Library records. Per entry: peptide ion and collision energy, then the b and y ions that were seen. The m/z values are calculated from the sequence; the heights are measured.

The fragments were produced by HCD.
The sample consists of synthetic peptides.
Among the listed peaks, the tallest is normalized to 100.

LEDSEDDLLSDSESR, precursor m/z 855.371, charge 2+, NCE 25
mz 175.12 abund 12 "y1+"
mz 243.13 abund 45 "b2+"
mz 262.15 abund 10 "y2+"
mz 358.16 abund 16 "b3+"
mz 445.19 abund 13 "b4+"
mz 478.23 abund 12 "y4+"
mz 574.24 abund 6 "b5+"
mz 593.25 abund 20 "y5+"
mz 680.28 abund 87 "y6+"
mz 689.26 abund 6 "b6+"
mz 734.31 abund 9 "y13++"
mz 793.37 abund 100 "y7+"
mz 804.29 abund 14 "b7+"
mz 906.45 abund 20 "y8+"
mz 917.37 abund 21 "b8+"
mz 1021.48 abund 17 "y9+"
mz 1030.46 abund 17 "b9+"
mz 1136.51 abund 28 "y10+"
mz 1265.55 abund 11 "y11+"
mz 1352.58 abund 15 "y12+"
mz 1467.61 abund 25 "y13+"

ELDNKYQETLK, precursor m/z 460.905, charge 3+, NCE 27
mz 147.11 abund 17 "y1+"
mz 260.20 abund 8 "y2+"
mz 309.68 abund 1 "y5++"
mz 361.24 abund 14 "y3+"
mz 391.21 abund 4 "y6++"
mz 455.26 abund 26 "y7++"
mz 490.29 abund 30 "y4+"
mz 512.28 abund 46 "y8++"
mz 569.79 abund 100 "y9++"
mz 618.35 abund 22 "y5+"
mz 626.33 abund 8 "y10++"
mz 781.41 abund 37 "y6+"
mz 909.50 abund 4 "y7+"

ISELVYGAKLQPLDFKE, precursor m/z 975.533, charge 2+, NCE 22
mz 148.06 abund 4 "y1+"
mz 201.12 abund 3 "b2+"
mz 276.16 abund 32 "y2+"
mz 330.17 abund 24 "b3+"
mz 423.22 abund 90 "y3+"
mz 443.25 abund 22 "b4+"
mz 538.25 abund 23 "y4+"
mz 542.32 abund 27 "b5+"
mz 704.88 abund 12 "y12++"
mz 705.38 abund 23 "b6+"
mz 748.39 abund 100 "y6+"
mz 754.41 abund 10 "y13++"
mz 764.42 abund 6 "b14++"
mz 810.95 abund 14 "y14++"
mz 833.44 abund 12 "b8+"
mz 837.96 abund 12 "b15++"
mz 875.47 abund 15 "y15++"
mz 876.45 abund 15 "y7+"
mz 902.01 abund 26 "b16++"
mz 918.99 abund 10 "y16++"
mz 961.54 abund 12 "b9+"
mz 989.53 abund 20 "y8+"
mz 1074.62 abund 25 "b10+"
mz 1117.63 abund 18 "y9+"
mz 1188.66 abund 10 "y10+"
mz 1202.68 abund 79 "b11+"
mz 1245.68 abund 39 "y11+"
mz 1408.75 abund 45 "y12+"
mz 1412.81 abund 12 "b13+"
mz 1507.82 abund 8 "y13+"
mz 1527.84 abund 46 "b14+"
mz 1674.91 abund 13 "b15+"

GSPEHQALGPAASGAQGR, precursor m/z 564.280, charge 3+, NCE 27
mz 145.06 abund 7 "b2+"
mz 175.12 abund 2 "y1+"
mz 232.14 abund 4 "y2+"
mz 288.15 abund 9 "y6++"
mz 323.67 abund 3 "y7++"
mz 354.16 abund 1 "b7++"
mz 360.20 abund 8 "y3+"
mz 407.71 abund 65 "y9++"
mz 410.70 abund 3 "b8++"
mz 431.24 abund 10 "y4+"
mz 436.22 abund 29 "y10++"
mz 439.21 abund 6 "b9++"
mz 487.74 abund 14 "b10++"
mz 488.26 abund 60 "y5+"
mz 492.76 abund 2 "y11++"
mz 508.22 abund 6 "b5+"
mz 523.26 abund 30 "b11++"
mz 558.78 abund 14 "b12++"
mz 575.29 abund 100 "y6+"
mz 636.27 abund 6 "b6+"
mz 646.33 abund 67 "y7+"
mz 660.84 abund 3 "y14++"
mz 707.31 abund 15 "b7+"
mz 717.36 abund 31 "y8+"
mz 773.89 abund 13 "y16++"
mz 814.42 abund 15 "y9+"
mz 820.39 abund 30 "b8+"
mz 871.44 abund 17 "y10+"
mz 877.42 abund 42 "b9+"
mz 1045.51 abund 5 "b11+"
mz 1116.54 abund 3 "b12+"

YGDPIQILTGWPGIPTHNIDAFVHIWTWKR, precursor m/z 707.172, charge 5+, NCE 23
mz 175.12 abund 2 "y1+"
mz 221.09 abund 2 "b2+"
mz 336.12 abund 7 "b3+"
mz 433.17 abund 1 "b4+"
mz 513.79 abund 2 "y7++"
mz 546.26 abund 7 "b5+"
mz 672.37 abund 4 "y10++"
mz 674.31 abund 21 "b6+"
mz 731.06 abund 5 "y18+++"
mz 763.41 abund 100 "y19+++"
mz 776.42 abund 4 "y5+"
mz 787.40 abund 28 "b7+"
mz 825.43 abund 12 "y20+++"
mz 844.44 abund 22 "y21+++"
mz 878.12 abund 28 "y22+++"
mz 900.48 abund 7 "b8+"
mz 911.98 abund 2 "y14++"
mz 915.82 abund 8 "y23+++"
mz 953.51 abund 4 "y24+++"
mz 1001.53 abund 2 "b9+"
mz 1011.03 abund 7 "y16++"
mz 1058.55 abund 8 "b10+"
mz 1244.63 abund 4 "b11+"

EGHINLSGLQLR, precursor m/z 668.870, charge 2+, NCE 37
mz 175.12 abund 19 "y1+"
mz 187.07 abund 1 "b2+"
mz 288.20 abund 4 "y2+"
mz 324.13 abund 100 "b3+"
mz 416.26 abund 4 "y3+"
mz 437.21 abund 10 "b4+"
mz 529.35 abund 3 "y4+"
mz 551.26 abund 7 "b5+"
mz 575.84 abund 6 "y10++"
mz 581.81 abund 1 "b11++"
mz 586.37 abund 16 "y5+"
mz 604.35 abund 1 "y11++"
mz 664.34 abund 2 "b6+"
mz 673.40 abund 42 "y6+"
mz 786.48 abund 26 "y7+"
mz 808.39 abund 1 "b8+"
mz 900.53 abund 97 "y8+"
mz 921.48 abund 1 "b9+"
mz 1013.61 abund 47 "y9+"
mz 1150.67 abund 1 "y10+"

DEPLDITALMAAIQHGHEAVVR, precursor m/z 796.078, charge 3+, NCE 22
mz 175.12 abund 1 "y1+"
mz 245.08 abund 39 "b2+"
mz 342.13 abund 11 "b3+"
mz 455.21 abund 7 "b4+"
mz 516.77 abund 1 "y9++"
mz 570.24 abund 10 "b5+"
mz 573.31 abund 5 "y10++"
mz 608.83 abund 6 "y11++"
mz 644.35 abund 9 "y12++"
mz 683.32 abund 18 "b6+"
mz 709.87 abund 15 "y13++"
mz 766.41 abund 19 "y14++"
mz 767.42 abund 7 "y7+"
mz 784.37 abund 13 "b7+"
mz 801.93 abund 21 "y15++"
mz 852.45 abund 74 "y16++"
mz 855.41 abund 2 "b8+"
mz 904.47 abund 1 "y8+"
mz 909.00 abund 31 "y17++"
mz 966.51 abund 53 "y18++"
mz 968.49 abund 1 "b9+"
mz 1023.05 abund 18 "y19++"
mz 1032.53 abund 1 "y9+"
mz 1071.58 abund 100 "y20++"

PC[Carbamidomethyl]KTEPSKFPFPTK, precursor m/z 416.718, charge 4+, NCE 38
mz 147.11 abund 30 "y1+"
mz 173.11 abund 6 "y3++"
mz 244.12 abund 2 "b4++"
mz 248.16 abund 45 "y2+"
mz 258.09 abund 28 "b2+"
mz 295.17 abund 11 "y5++"
mz 308.64 abund 6 "b5++"
mz 310.16 abund 1 "b8+++"
mz 345.21 abund 100 "y3+"
mz 357.17 abund 2 "b6++"
mz 359.18 abund 3 "b9+++"
mz 386.19 abund 10 "b3+"
mz 391.53 abund 4 "b10+++"
mz 400.68 abund 2 "b7++"
mz 464.73 abund 8 "b8++"
mz 487.23 abund 7 "b4+"
mz 492.28 abund 18 "y4+"
mz 524.79 abund 3 "y9++"
mz 538.27 abund 9 "b9++"
mz 586.79 abund 2 "b10++"
mz 589.33 abund 17 "y5+"
mz 616.28 abund 11 "b5+"
mz 713.33 abund 1 "b6+"
mz 736.40 abund 5 "y6+"
mz 864.50 abund 1 "y7+"
mz 928.46 abund 1 "b8+"
mz 951.53 abund 3 "y8+"

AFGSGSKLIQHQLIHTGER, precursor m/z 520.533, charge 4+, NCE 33
mz 175.12 abund 26 "y1+"
mz 219.11 abund 21 "b2+"
mz 361.18 abund 14 "y3+"
mz 418.89 abund 12 "b12+++"
mz 462.23 abund 22 "y4+"
mz 477.26 abund 13 "y8++"
mz 545.79 abund 21 "y9++"
mz 572.99 abund 16 "y15+++"
mz 599.29 abund 29 "y5+"
mz 602.00 abund 32 "y16+++"
mz 621.01 abund 100 "y17+++"
mz 627.83 abund 36 "b12++"
mz 666.36 abund 11 "y11++"
mz 712.37 abund 23 "y6+"
mz 722.90 abund 13 "y12++"
mz 786.95 abund 15 "y13++"
mz 825.46 abund 29 "y7+"
mz 953.52 abund 13 "y8+"